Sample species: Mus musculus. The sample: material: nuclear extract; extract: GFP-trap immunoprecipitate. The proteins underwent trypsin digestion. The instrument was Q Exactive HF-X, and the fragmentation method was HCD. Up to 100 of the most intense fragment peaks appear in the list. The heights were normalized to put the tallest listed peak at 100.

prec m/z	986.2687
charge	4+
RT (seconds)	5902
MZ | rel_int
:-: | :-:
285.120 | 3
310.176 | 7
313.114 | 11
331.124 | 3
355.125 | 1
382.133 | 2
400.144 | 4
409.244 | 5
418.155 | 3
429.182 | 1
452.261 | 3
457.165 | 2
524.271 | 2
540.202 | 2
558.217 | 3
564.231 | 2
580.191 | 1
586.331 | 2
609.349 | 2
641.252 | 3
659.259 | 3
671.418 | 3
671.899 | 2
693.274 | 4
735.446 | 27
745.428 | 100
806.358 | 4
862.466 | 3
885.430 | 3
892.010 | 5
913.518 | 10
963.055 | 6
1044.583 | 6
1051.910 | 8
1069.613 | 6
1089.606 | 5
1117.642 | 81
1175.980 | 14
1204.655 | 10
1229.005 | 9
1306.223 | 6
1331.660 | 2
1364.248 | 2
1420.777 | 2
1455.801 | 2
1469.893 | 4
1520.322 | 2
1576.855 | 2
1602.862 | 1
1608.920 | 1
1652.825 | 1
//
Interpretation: DGSASGTTLLEALDC(+47.98)ILPPTRPTDKPLRLPLQDVYK 40%; else something unlisted 60%
Neutral mass: 3941.046 Da
Labelled peaks:
y2	310.18
b4-H2O	313.11
b4	331.12
b5-H2O	400.14
y3	409.24
b5	418.16
internal PPTR	452.26
b6-H2O	457.17
y4	524.27
b7-H2O	558.22
b8-H2O	659.26
y12(2+)	735.45
y19(3+)	745.43
y7	862.47
b10-H2O	885.43
y15(2+)	892.01
y19(2+)	1117.64
y32(3+)	1204.66
y22(2+)	1306.22
y25(2+)	1455.80
y12	1469.89
y26(2+)	1520.32
y27(2+)	1576.86